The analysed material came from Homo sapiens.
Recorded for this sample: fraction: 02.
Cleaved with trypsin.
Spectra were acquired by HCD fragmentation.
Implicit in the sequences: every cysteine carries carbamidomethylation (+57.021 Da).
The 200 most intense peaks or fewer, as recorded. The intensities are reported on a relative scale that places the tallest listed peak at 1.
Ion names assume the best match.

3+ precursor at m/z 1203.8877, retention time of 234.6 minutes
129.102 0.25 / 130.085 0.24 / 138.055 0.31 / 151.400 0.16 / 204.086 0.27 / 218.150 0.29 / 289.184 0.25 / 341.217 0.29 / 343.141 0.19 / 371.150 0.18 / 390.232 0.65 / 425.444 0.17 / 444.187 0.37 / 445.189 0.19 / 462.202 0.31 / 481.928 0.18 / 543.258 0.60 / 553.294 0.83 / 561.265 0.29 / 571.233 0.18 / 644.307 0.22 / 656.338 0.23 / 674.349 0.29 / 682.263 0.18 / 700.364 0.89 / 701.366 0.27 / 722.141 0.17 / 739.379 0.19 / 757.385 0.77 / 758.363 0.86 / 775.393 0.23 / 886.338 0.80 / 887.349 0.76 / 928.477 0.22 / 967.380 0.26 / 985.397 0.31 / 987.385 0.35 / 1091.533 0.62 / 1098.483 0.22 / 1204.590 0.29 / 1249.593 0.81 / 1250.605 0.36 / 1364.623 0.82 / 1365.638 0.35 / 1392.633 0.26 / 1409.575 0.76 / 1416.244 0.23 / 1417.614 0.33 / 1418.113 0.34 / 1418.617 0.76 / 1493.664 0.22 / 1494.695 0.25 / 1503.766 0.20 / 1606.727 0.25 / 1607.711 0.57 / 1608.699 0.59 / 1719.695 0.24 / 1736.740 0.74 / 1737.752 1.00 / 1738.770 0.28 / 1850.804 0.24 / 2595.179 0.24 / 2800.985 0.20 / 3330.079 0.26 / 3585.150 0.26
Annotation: 218.150 y2+ +AK, 289.184 y3+ +A, 390.232 y4+ +T, 553.294 y5+ +Y, 700.364 y6+ +F, 928.477 y8+ +DI, 1091.533 y9+ +Y, 1249.593 y11+ +GT, 1364.623 y12+ +D, 1493.664 y13+ +E, 1607.711 y14+ +N, 1736.740 y15+ +E, 1417.614 y26++, 462.202 b4+, 561.265 b5+ +V, 674.349 b6+ +L, 775.393 b7+ +T, 129.102 y1-H2O+, 130.085 y1-NH3+, 343.141 b3-H2O+, 444.187 b4-H2O+, 543.258 b5-H2O+, 656.338 b6-H2O+, 757.385 b7-H2O+, 371.150 internal TPDG, 571.233 internal PDGTEA, 445.189 b4-H2O+ 13C, 701.366 y6+ 13C, 1250.605 y11+ 13C, 1365.638 y12+ 13C, 1418.113 y26++ 13C, 1418.617 y26++ 13C2, 1737.752 y15+ 13C, 1738.770 y15+ 13C2
Proposed peptides:
- VTCTVLTPDGTEAEADVIENEDGTYDIFYTAAK with an M+1 precursor: good, 90%
Modifications: only the fixed ones; Calculated mass: 3607.6400 Da; Explained intensity: 60%; Backbone bonds with an ion: 16 of 32; Source protein: Filamin-B (FLNB, O75369); Location: 1648-1680; Organism: Homo sapiens; Observed mass: 3608.641 Da (M+1 peak); Order not fixed by the main ion series: V1-T4, P8-I18, G23-T24, D26-I27, A32-K33